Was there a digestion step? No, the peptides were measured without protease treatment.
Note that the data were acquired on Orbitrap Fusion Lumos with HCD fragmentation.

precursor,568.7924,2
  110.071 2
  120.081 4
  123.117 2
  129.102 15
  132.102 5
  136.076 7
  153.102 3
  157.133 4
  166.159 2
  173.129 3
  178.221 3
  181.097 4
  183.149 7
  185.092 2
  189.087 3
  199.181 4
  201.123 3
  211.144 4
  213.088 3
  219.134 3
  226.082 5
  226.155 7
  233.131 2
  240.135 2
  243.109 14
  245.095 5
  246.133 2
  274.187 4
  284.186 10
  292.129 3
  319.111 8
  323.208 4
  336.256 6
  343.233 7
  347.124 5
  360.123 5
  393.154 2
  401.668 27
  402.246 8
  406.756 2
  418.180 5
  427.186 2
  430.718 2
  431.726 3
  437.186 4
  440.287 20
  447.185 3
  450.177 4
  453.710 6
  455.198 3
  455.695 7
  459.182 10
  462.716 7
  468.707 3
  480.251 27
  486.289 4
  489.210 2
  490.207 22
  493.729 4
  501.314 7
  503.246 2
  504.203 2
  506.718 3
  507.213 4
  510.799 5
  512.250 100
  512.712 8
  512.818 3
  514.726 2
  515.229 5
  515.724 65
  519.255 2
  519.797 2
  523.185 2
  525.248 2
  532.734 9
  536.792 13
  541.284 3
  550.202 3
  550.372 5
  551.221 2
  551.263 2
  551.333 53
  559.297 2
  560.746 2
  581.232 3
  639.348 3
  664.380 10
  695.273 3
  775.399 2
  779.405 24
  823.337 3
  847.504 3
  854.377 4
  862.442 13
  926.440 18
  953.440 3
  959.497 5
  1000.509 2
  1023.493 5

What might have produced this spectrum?
LPM(ox)DYVQRV
Estimated confidence: near certain

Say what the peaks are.
512.250 (y8++), 480.251 (y8-CH4SO++), 779.405 (y6), 926.440 (y7), 862.442 (y7-CH4SO), 536.792 (precursor-CH4SO++), 664.380 (y5), 402.246 (y3), 183.149 (a2), 136.076 (imm Y), 501.314 (y4), 360.123 (int. PM(ox)D), 1023.493 (y8), 959.497 (y8-CH4SO), 211.144 (b2), 274.187 (y2), 455.198 (b4-H2O), 503.246 (y8-H2O++), 523.185 (int. PM(ox)DY)

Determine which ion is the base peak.
At m/z 512.250 the ion is y8++, which denotes the last 8 residues (PMDYVQRV), charge 2+.

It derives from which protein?
Phenylalanine--tRNA ligase alpha subunit (FARSA, Q9Y285), residues 288 to 296.